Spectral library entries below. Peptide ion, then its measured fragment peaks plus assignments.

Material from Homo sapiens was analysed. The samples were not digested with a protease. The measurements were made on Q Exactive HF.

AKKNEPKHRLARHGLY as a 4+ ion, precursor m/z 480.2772
	129.103   8
	182.082   2 y1
	571.322   2 b5
	959.600   6
	1122.632   6 y9
	1166.705   1
	1250.727   3 y10
	1347.780   22 y11
	1476.823   2 y12
	1573.841   1 y13-17
	1590.866   11 y13
	1606.908   2 b14-17
	1623.937   2 b14
	1701.936   9 y14-17
	1709.025   6 a15
	1718.960   39 y14
	1737.019   7 b15
	1755.029   3
	1830.033   7 y15-17
	1847.056   17 y15
	1901.073   8
	1918.092   100 parent
Reliability: 99%

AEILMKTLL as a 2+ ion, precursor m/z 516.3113
	120.081   26
	129.091   12
	129.103   70
	131.071   23
	132.102   18 y1
	155.082   10
	173.093   62 a2
	175.108   10
	178.154   28
	185.118   10
	199.181   14
	201.088   100 b2
	203.129   18
	205.108   17
	226.156   24
	260.143   13 internal-MK
	261.134   11
	277.119   11
	277.166   18
	314.172   27 b3
	456.320   35 y4-18
	474.276   14 internal-LMKT
	474.331   17 y4
	481.266   14
	496.974   10
	521.205   12
	540.284   10 b5-18
	545.616   10
	587.362   29 y5-18
	600.378   11
	605.373   40 y5
	608.382   11
	700.447   15 y6-18
	718.457   57 y6
	772.462   21
	787.443   10 b7
	789.357   35
	831.540   49 y7
	832.505   11
	902.441   22
Reliability: 99%

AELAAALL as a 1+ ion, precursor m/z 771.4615
	120.081   6
	129.103   3
	136.076   2
	178.152   3
	200.140   2
	201.087   3 b2
	245.187   3 y2
	256.166   5 internal-LAA
	272.125   2
	314.172   11 b3
	327.204   9 internal-LAAA
	343.162   6
	367.199   3 b4-18
	385.209   18 b4
	387.261   4 y4
	398.241   5
	411.225   5
	414.199   9
	428.251   8 a5
	438.236   8 b5-18
	440.288   5
	456.247   35 b5
	458.299   4 y5
	482.262   9
	498.294   2
	499.289   15 a6
	509.273   5 b6-18
	511.325   4
	524.309   4
	527.284   100 b6
	541.336   3
	551.320   3
	569.331   22
	571.383   2 y6
	595.347   11
	612.373   17 a7
	622.358   6 b7-18
	640.368   69 b7
	682.415   2 y7-18
	753.453   5 parent-18
Reliability: 99%

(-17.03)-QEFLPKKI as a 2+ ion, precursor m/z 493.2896
	120.081   24 imm(F)
	129.102   24
	132.102   5 y1
	157.134   9
	161.092   11
	175.087   6
	178.154   8
	226.155   19
	229.155   7
	233.113   7
	233.165   12
	260.197   15 y2
	261.160   13
	329.183   6
	354.251   13 internal-PKK
	360.156   4 a3
	372.261   4
	388.151   25 b3
	420.243   5
	454.173   9
	457.984   6
	472.184   7
	485.346   63 y4
	564.289   14
	564.623   5
	585.236   4
	598.430   7 y5
	622.263   5
	638.295   4
	640.273   4
	656.306   6
	692.411   8
	693.301   5
	745.498   8 y6
	753.358   4
	806.385   9
	824.396   7
	854.479   9 b7
	872.490   32
	985.573   100 parent
Reliability: 99%

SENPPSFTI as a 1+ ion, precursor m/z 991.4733
	120.081   2 imm(F)
	129.102   4
	178.152   8
	282.145   2 internal-PPS
	316.188   3
	331.126   3 b3
	339.204   2
	347.194   2
	369.142   2
	428.179   4 b4
	494.262   2
	512.251   2
	528.286   2
	530.262   3 internal-PPSFT
	564.304   3 y5
	610.320   2
	612.263   3 b6
	623.305   2
	632.273   2
	634.285   2
	643.347   4 y6-18
	661.358   100 y6
	714.312   3
	720.395   4
	724.296   4
	731.341   3 a7
	741.323   6 b7-18
	743.309   2
	748.372   13
	759.333   16 b7
	773.386   2
	775.401   17 y7
	842.372   2 b8-18
	843.356   2 b8-17
	860.382   13 b8
	911.956   2
	953.865   2
	954.368   2
	973.458   6 parent-18
	1039.486   3
Reliability: 99%

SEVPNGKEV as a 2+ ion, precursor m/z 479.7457
	129.103   8
	178.151   2
	186.124   2 internal-GK
	189.087   15 a2
	212.104   2 internal-PN
	217.083   56 b2
	269.125   2 internal-PNG
	279.135   3
	316.151   8 b3
	375.225   2 y3
	379.210   2
	380.194   4
	397.221   8 internal-PNGK
	432.246   4 y4
	463.256   2
	464.760   2
	476.574   2
	476.729   4
	476.806   2
	476.884   2
	499.113   2
	508.253   5
	512.451   2
	512.701   3
	526.263   10 internal-PNGKE
	543.140   2
	546.291   5 y5
	588.324   2
	613.004   2
	613.339   2
	625.333   7 y6-18
	626.316   2 y6-17
	643.343   100 y6
	742.412   19 y7
	872.817   3
	952.298   4
	958.581   4
	977.714   3
	1024.562   4
	1101.558   4
Reliability: 99%